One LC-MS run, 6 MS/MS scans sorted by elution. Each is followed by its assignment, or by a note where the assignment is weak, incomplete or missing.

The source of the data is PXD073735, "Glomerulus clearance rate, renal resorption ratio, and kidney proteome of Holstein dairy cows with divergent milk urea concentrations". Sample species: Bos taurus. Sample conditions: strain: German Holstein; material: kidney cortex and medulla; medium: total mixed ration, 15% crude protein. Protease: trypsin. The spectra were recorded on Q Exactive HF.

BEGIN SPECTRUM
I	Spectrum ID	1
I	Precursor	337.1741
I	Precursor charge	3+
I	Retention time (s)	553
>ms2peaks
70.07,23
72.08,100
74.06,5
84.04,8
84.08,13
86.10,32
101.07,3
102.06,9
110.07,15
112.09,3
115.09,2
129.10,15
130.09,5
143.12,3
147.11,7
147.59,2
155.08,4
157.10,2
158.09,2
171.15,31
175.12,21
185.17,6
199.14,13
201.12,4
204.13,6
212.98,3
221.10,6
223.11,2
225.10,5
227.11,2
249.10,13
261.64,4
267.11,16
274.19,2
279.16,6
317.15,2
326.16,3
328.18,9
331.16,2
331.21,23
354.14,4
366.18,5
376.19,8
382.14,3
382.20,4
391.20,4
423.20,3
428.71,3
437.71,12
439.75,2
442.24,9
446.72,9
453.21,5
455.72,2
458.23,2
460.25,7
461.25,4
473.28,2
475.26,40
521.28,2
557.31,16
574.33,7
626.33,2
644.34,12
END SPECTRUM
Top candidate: VEHSPEGVR 99%
Share of listed intensity explained: 58% | Cleavages seen: 8 of 8 | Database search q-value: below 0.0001 | Protein match: Glycogen phosphorylase, brain form (PYGB, Q3B7M9) | Protein's organism: Bos taurus
Assigned peaks:
* 175.12 = y1
* 274.19 = y2
* 331.21 = y3
* 460.25 = y4
* 557.31 = y5
* 279.16 = y5++
* 644.34 = y6
* 391.20 = y7++
* 455.72 = y8++
* 366.18 = b3
* 453.21 = b4
* 227.11 = b4++
* 158.09 = y1-NH3
* 442.24 = y4-H2O
* 626.33 = y6-H2O
* 382.20 = y7-H2O++
* 446.72 = y8-H2O++
* 201.12 = a2
* 129.10 = internal-GV-CO
* 157.10 = internal-GV
* 225.10 = internal-HS
* 249.10 = internal-EH-H2O
* 267.11 = internal-EH
* 354.14 = internal-EHS
* 70.07 = immonium P
* 72.08 = immonium V
* 84.04 = immonium E-H2O
* 102.06 = immonium E
* 110.07 = immonium H
* 112.09 = immonium R-NH3

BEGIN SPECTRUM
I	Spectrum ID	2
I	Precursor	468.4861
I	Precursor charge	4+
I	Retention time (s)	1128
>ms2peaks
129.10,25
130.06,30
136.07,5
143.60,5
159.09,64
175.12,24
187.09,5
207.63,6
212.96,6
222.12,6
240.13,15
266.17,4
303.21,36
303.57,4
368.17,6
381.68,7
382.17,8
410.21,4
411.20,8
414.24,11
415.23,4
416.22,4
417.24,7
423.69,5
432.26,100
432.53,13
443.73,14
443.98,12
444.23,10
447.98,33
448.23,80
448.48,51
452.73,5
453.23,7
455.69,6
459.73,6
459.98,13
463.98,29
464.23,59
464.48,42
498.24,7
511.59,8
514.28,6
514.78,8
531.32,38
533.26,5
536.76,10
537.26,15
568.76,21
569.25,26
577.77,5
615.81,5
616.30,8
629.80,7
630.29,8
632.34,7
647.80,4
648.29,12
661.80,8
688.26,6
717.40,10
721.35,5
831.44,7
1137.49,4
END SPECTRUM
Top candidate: QKEQEHM(+15.99)INWVEKR 99%
Share of listed intensity explained: 55% | Cleavages seen: 8 of 13 | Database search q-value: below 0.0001 | Protein match: ATP synthase peripheral stalk subunit b, mitochondrial (ATP5PB, P13619) | Protein's organism: Bos taurus
Assigned peaks:
* 175.12 = y1
* 303.21 = y2
* 432.26 = y3
* 531.32 = y4
* 266.17 = y4++
* 717.40 = y5
* 831.44 = y6
* 416.22 = y6++
* 410.21 = y9+++
* 453.23 = y10+++
* 577.77 = b9++
* 143.60 = y2-NH3++
* 414.24 = y3-H2O
* 415.23 = y3-NH3
* 207.63 = y3-H2O++
* 240.13 = b2-NH3
* 381.68 = b6-H2O++
* 382.17 = b6-NH3++
* 455.69 = b7-NH3++
* 1137.49 = b9-NH3
* 568.76 = b9-H2O++
* 569.25 = b9-NH3++
* 661.80 = b10-H2O++
* 463.98 = parent-H2O++++
* 464.23 = parent-NH3++++
* 159.09 = immonium W
* 464.48 = parent-NH3++++ 13C

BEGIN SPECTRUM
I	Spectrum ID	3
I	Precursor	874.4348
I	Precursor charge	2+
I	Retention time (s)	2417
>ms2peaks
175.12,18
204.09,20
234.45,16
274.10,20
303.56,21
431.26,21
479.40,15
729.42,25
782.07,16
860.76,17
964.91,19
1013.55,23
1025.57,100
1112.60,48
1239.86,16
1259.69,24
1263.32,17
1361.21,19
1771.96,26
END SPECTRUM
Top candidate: SADAGSFSPAQGQIGGAVK 90%
Share of listed intensity explained: 45% | Cleavages seen: 5 of 18 | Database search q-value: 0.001 | Protein match: Phosphatidylinositol 4-phosphate 3-kinase C2 domain-containing subunit alpha (PIK3C2A, E1BE68) | Protein's organism: Bos taurus
Assigned peaks:
* 431.26 = y5
* 729.42 = y8
* 1025.57 = y11
* 1112.60 = y12
* 274.10 = b3

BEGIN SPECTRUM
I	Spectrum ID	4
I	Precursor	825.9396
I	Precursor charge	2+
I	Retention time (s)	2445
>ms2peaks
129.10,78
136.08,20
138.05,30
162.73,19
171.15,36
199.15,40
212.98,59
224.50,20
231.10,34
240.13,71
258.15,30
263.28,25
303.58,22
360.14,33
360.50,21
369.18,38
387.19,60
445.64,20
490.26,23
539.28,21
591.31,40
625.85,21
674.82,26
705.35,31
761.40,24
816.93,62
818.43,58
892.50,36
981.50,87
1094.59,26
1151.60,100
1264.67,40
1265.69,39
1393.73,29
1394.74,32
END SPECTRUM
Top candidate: EKELGLYLNTSGQAK 99%
Share of listed intensity explained: 63% | Cleavages seen: 9 of 14 | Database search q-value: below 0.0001 | Protein match: Peroxisomal bifunctional enzyme (EHHADH, A0AAA9SND8) | Protein's organism: Bos taurus
Assigned peaks:
* 490.26 = y5
* 591.31 = y6
* 705.35 = y7
* 818.43 = y8
* 981.50 = y9
* 1094.59 = y10
* 1151.60 = y11
* 1264.67 = y12
* 1393.73 = y13
* 258.15 = b2
* 387.19 = b3
* 129.10 = y1-H2O
* 240.13 = b2-H2O
* 369.18 = b3-H2O
* 539.28 = b5-H2O
* 816.93 = parent-H2O++
* 136.08 = immonium Y
* 1394.74 = y13 13C

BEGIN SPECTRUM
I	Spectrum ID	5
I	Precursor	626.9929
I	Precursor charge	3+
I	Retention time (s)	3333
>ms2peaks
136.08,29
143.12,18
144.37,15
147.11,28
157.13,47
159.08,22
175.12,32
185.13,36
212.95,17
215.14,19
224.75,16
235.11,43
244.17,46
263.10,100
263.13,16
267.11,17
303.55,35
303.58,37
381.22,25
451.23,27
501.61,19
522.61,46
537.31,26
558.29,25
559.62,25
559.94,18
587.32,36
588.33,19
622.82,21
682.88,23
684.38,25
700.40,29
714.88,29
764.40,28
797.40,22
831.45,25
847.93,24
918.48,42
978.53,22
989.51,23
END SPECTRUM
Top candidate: ALEHALTLEHIM(+15.99)DLTR 90%
Share of listed intensity explained: 37% | Cleavages seen: 7 of 15 | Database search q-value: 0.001 | Protein match: Cytoplasmic dynein 1 heavy chain 1 (DYNC1H1, E1BDX8) | Protein's organism: Bos taurus
Assigned peaks:
* 175.12 = y1
* 764.40 = y6
* 622.82 = y10++
* 714.88 = y12++
* 522.61 = y13+++
* 847.93 = y14++
* 185.13 = b2
* 451.23 = b4
* 978.53 = b9
* 558.29 = b10++
* 587.32 = y5-CH4SO
* 700.40 = y6-CH4SO
* 682.88 = y12-CH4SO++
* 157.13 = a2

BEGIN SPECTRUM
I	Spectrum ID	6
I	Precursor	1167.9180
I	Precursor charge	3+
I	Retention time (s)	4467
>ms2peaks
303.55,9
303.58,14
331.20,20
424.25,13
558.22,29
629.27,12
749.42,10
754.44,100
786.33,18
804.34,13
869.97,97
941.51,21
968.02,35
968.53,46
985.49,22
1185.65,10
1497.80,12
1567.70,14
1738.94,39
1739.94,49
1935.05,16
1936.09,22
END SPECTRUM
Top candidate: EEGPYEVEVTYDGVPVPGSPFSLEAVPPTKPSK 60%
Assigned peaks:
* 331.20 = y3
* 754.44 = y7
* 749.42 = y14++
* 1738.94 = y17
* 869.97 = y17++
* 1935.05 = y19
* 968.02 = y19++
* 804.34 = b7
* 1567.70 = b14
* 558.22 = b5-H2O
* 786.33 = b7-H2O
* 424.25 = internal-PPTK
* 968.53 = y19++ 13C
* 1739.94 = y17 13C